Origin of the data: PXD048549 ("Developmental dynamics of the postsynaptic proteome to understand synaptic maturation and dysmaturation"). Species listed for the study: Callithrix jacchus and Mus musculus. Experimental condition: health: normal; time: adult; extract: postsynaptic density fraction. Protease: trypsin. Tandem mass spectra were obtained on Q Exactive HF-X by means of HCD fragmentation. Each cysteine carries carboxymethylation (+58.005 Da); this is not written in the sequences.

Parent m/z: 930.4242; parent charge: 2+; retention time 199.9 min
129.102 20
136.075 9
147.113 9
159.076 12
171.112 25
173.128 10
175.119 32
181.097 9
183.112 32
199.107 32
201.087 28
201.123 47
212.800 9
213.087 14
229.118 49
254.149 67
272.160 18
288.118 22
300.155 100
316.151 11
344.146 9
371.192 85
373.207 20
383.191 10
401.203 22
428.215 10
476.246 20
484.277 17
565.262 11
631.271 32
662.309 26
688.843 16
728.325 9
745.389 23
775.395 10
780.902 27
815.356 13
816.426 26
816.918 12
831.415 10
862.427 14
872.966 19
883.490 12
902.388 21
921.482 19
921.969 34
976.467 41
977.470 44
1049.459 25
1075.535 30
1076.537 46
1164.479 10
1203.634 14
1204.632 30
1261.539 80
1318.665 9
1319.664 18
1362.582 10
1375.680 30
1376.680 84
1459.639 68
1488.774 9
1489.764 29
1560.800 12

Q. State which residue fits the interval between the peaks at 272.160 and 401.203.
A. Gap of 129.043 observed, consistent with residue mass 129.043 for glutamate (E).

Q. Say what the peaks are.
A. y1 +K = 147.113 | y5 = 565.262 | y6 +Y = 728.325 | y7 +S = 815.356 | y8 +S = 902.388 | y9 +F = 1049.459 | y10 +D = 1164.479 | y11 +P = 1261.539 | y11++ = 631.271 | y12 +T = 1362.582 | y13 +P = 1459.639 | b2 +LS = 201.123 | b3 +A = 272.160 | b4 +E = 401.203 | y1-H2O = 129.102 | b2-H2O = 183.112 | b3-H2O = 254.149 | b4-H2O = 383.191 | a2 = 173.128 | a4 = 373.207 | SAE internal = 288.118 | immonium Y = 136.075

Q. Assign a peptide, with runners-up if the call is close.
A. {"LSAEPTPDFSSYSEMAK": 0.99}

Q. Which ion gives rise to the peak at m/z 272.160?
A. m/z 272.160 = b3; the first 3 residues (LSA), charge 1+.

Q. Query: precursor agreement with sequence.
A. With a calculated m/z of 930.4220, the error comes to +2.3 ppm.

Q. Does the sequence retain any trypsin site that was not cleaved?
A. None were missed.

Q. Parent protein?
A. Reticulon (RTN4, F7ICF0, Callithrix jacchus), residues 709 to 725.